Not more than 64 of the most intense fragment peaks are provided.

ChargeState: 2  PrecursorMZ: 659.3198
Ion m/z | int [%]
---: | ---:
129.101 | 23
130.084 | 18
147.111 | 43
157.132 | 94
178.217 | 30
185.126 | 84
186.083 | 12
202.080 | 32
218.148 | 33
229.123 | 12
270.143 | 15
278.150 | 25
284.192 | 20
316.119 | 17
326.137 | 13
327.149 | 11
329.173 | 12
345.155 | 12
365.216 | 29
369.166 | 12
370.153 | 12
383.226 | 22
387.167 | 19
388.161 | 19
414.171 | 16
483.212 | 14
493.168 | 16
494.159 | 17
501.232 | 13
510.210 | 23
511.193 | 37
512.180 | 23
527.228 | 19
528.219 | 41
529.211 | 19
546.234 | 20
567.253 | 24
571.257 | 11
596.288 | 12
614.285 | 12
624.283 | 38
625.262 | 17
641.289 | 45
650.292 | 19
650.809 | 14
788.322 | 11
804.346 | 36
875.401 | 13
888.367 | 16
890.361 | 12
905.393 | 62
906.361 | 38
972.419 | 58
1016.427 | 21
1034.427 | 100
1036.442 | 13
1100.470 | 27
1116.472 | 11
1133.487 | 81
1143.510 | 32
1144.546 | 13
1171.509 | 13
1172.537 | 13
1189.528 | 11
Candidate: ALVETYASDQAK with a sodium ion in place of a proton (+21.982 Da) (unlocalised)
Reliability: 90%
Other candidates: none
Marked peaks: 147.111 y1 | 218.148 y2 | 483.212 y4 | 641.289 y6 | 804.346 y7 | 905.393 y8 | 1034.427 y9 | 1133.487 y10 | 567.253 y10++ | 185.126 b2 | 284.192 b3 | 972.419 b9 | 1100.470 b10 | 1171.509 b11 | 129.101 y1-H2O | 130.084 y1-NH3 | 329.173 y3-NH3 | 888.367 y8-NH3 | 1016.427 y9-H2O | 1116.472 y10-NH3 | 157.132 a2 | 1143.510 a11 | 650.809 prec-NH3++

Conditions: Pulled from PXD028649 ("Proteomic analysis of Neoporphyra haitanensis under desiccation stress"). The biological material was derived from Pyropia haitanensis. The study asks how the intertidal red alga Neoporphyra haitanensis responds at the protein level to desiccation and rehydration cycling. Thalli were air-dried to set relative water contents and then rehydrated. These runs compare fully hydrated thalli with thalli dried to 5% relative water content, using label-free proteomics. Sample conditions: material: thalli; treatment: desiccation to 5% relative water content. Enzymatic digestion was performed using trypsin. MS2 spectra: HCD, acquired on Orbitrap Fusion Lumos.